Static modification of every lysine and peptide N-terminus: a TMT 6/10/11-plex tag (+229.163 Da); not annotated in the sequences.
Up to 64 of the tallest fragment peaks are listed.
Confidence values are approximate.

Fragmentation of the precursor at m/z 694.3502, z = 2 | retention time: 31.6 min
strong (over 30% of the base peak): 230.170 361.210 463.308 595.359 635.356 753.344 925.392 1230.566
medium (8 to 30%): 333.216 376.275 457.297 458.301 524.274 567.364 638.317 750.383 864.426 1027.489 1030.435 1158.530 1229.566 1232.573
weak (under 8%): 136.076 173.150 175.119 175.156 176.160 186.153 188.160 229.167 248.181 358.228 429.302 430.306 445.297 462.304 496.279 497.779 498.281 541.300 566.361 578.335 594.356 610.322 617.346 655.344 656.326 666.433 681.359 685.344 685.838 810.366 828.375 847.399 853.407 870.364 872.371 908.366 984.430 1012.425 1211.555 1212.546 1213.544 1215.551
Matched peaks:
  136.076 immonium Y
  230.170 tag ion
  333.216 a1
  361.210 b1
  376.275 y1
  445.297 y2-H2O
  463.308 y2
  496.279 a2
  524.274 b2
  578.335 y3
  610.322 a3
  617.346 y4-H2O
  635.356 y4
  638.317 b3
  685.344 p-H2O++
  685.838 p-NH3++
  750.383 y5
  753.344 b4
  810.366 b5
  847.399 y6-NH3
  864.426 y6
  908.366 b6-NH3
  925.392 b6
  984.430 a7
  1012.425 b7
  1027.489 y7
Candidate: MYNDGDSK
Estimated confidence: 99%
Modifications: only the fixed ones | Chemical formula: C53[13C]8H96N12[15N]2O20S | Precursor error: +0.2 ppm | Backbone bonds with an ion: 7 of 7 | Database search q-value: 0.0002 | Organism: Drosophila melanogaster | Precursor neutral mass: 1386.686 Da | Residues whose order the peaks leave open: none

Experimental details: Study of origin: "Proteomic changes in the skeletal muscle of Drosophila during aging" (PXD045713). Sample organism: Drosophila melanogaster. Experimental condition: run type: fraction series; strain: w1118; material: thorax (skeletal muscle), male; mixed conditions: age 1 week and 8 weeks; fraction: 12. Proteins were cut into peptides with trypsin. The instrument was Orbitrap Fusion, and the fragmentation method was HCD.